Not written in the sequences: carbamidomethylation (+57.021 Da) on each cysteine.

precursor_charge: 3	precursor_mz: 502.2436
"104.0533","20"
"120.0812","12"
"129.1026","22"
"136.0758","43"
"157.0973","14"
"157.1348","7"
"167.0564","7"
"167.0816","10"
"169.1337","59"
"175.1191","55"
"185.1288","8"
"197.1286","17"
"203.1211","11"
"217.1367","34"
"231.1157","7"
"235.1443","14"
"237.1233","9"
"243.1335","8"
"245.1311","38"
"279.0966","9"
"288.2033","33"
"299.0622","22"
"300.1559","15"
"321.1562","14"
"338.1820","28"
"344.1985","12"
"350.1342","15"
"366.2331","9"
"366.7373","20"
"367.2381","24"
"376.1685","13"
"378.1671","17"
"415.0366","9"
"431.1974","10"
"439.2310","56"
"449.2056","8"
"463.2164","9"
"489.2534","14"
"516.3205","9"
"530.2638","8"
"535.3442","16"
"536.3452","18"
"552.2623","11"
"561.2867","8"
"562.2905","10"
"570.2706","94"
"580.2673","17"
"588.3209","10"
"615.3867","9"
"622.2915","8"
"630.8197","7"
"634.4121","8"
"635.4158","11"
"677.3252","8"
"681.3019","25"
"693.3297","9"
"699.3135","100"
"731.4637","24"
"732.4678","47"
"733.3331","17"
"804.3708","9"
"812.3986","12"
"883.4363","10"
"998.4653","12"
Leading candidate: LMVYDALEMTYR
Reliability: secure, 99%
Monoisotopic mass: 1503.7102 Da; Explained intensity: 57%; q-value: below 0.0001; From protein: Probable adenylyltransferase/sulfurtransferase MoeZ (moeB, Q0RD00); Location: 233-244; Organism: Frankia alni
Peak annotations:
104.0533 immonium M
136.0758 immonium Y
157.1348 internal AL-CO
175.1191 y1
185.1288 internal AL
203.1211 internal MV-CO
217.1367 a2
231.1157 internal MV
243.1335 internal LE
245.1311 b2
279.0966 internal YD
300.1559 internal DAL
321.1562 y2-NH3
338.1820 y2
344.1985 b3
350.1342 internal YDA
378.1671 internal VYD
439.2310 y3
449.2056 internal VYDA
463.2164 internal YDAL
489.2534 b4-H2O
552.2623 y4-H2O
570.2706 y4
622.2915 b5
681.3019 y5-H2O
693.3297 b6
699.3135 y5
812.3986 y6
883.4363 y7
998.4653 y8

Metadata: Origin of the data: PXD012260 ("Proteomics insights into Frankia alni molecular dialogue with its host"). Organism of origin: Frankia alni ACN14a. Sample details: strain: ACN14a. Cleaved with trypsin. Tandem mass spectra were obtained on Q Exactive.